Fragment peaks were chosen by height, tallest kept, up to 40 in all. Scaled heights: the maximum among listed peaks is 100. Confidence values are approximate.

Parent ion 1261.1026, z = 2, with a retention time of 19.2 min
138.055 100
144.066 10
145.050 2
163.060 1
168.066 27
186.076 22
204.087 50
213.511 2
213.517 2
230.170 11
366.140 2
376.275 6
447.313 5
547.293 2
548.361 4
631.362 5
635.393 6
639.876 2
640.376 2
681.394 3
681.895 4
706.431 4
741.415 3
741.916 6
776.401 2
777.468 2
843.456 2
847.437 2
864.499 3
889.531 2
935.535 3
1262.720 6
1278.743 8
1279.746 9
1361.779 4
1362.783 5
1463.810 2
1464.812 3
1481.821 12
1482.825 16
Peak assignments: [(138.055, "HexNAc fragment"), (204.087, "HexNAc"), (168.066, "HexNAc-2H2O"), (186.076, "HexNAc-H2O"), (1482.825, "Y1 13C"), (1481.821, "Y1"), (230.170, "tag ion"), (144.066, "HexNAc fragment"), (1279.746, "Y0 13C"), (1278.743, "Y0"), (635.393, "y4"), (376.275, "y1"), (447.313, "y2"), (548.361, "y3"), (706.431, "y5"), (864.499, "y7"), (935.535, "y8"), (741.415, "Y1^2"), (777.468, "y6"), (640.376, "Y0^2 13C"), (366.140, "HexHexNAc"), (639.876, "Y0^2")]
Best match: [TMT6plex]-NASAASTAK[TMT6plex] carrying about 1241 Da of N-glycan of unsettled composition, taking the precursor as the M+1 isotope peak
Est. probability: 0.90
Lower-ranked matches: -

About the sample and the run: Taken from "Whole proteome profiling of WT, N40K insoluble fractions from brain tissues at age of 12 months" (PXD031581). Sample from Mus musculus. Recorded for this sample: run type: fraction series; material: hippocampus; time: 12 months of age; extract: RIPA-insoluble fraction (8 M urea, 2% SDS); tmt mix: wild type and N40K transgenic; fraction: 34. The proteins were cleaved with trypsin. Spectra from Q Exactive HF, fragmentation method HCD.